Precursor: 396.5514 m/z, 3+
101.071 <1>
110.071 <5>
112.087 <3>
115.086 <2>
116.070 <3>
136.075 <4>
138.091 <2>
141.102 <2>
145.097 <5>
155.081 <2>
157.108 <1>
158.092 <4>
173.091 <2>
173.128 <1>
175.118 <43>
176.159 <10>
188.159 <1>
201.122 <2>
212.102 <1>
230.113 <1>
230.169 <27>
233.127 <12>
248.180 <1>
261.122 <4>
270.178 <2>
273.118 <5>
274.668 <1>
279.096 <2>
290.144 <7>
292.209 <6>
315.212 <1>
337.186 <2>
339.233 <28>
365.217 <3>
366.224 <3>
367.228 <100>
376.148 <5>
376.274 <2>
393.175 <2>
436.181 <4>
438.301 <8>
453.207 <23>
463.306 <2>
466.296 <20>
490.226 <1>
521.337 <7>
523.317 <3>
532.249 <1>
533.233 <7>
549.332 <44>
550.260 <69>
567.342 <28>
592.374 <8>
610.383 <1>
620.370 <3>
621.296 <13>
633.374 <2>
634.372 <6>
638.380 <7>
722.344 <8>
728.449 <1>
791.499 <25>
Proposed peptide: [TMT6plex]-HVTAPYDR
How sure: firm
Chemical formula: C50[13C]4H83N14[15N]O15
Precursor error: +2.2 ppm
Share of listed intensity explained: 83%
Cleavages seen: 7 of 7
Source protein: Uncharacterized protein (NEMVEDRAFT_v1g171362, A7SJR5)
Protein positions: 40-47
Protein's organism: Nematostella vectensis
Measured neutral mass: 1186.632 Da
Ion assignments: y1 = 175.118 | y2 = 290.144 | y3 = 453.207 | y4 = 550.260 | y5 = 621.296 | y6 = 722.344 | b1 = 367.228 | b2 = 466.296 | b3 = 567.342 | b4 = 638.380 | y1-H2O = 157.108 | y1-NH3 = 158.092 | y2-NH3 = 273.118 | y3-NH3 = 436.181 | y4-H2O = 532.249 | y4-NH3 = 533.233 | b3-H2O = 549.332 | b4-H2O = 620.370 | a1 = 339.233 | a2 = 438.301 | a4 = 610.383 | int TA-CO = 145.097 | int TA-H2O = 155.081 | int TA = 173.091 | int VT-CO = 173.128 | int VT = 201.122 | int PY-CO = 233.127 | int PY = 261.122 | int YD = 279.096 | int PYD = 376.148 | Imm-H = 110.071 | Imm-R-NH3 = 112.087 | Imm-Y = 136.075 | intact tag = 230.169

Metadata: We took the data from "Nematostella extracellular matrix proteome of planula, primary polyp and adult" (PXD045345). This sample is of Nematostella vectensis origin. Cleaved with trypsin. MS used: Q Exactive.